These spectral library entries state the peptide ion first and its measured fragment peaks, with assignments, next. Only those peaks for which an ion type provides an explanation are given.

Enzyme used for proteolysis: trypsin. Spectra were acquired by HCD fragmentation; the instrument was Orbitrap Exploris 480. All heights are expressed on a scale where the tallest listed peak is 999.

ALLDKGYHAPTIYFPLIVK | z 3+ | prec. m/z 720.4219
(110.072,850) H immonium
(120.081,974) F immonium
(129.103,528) y1-H2O
(130.087,144) y1-NH3
(136.077,359) Y immonium
(147.114,371) y1
(157.135,999) a2
(185.129,716) b2
(246.183,407) y2
(324.230,175) int. PLI
(413.239,157) b4
(449.748,615) b8²⁺
(485.268,357) b9²⁺
(569.406,598) y5
(575.302,186) b11-H2O²⁺
(575.811,217) b11-NH3²⁺
(584.312,144) b11²⁺
(595.865,431) y10²⁺
(716.475,438) y6
(761.425,227) b7
(795.927,352) b14²⁺
(796.430,385) b14²⁺ M+1
(879.548,723) y7
(898.477,376) b8
(931.517,263) y16²⁺
(941.521,401) a9
(969.518,865) b9
(988.059,292) y17²⁺
(992.622,453) y8
(1093.669,283) y9
(1190.728,744) y10
(1261.771,147) y11
P(correct): 99%

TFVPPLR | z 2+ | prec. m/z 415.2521
(120.082,68) F immonium
(169.135,20) int. VP-CO
(175.120,77) y1
(197.131,20) int. VP
(221.129,742) a2
(241.660,154) y4²⁺
(249.125,445) b2
(348.194,22) b3
(385.255,91) y3
(464.298,39) y4-H2O
(465.286,57) y4-NH3
(482.311,999) y4
(581.380,439) y5
P(correct): 95%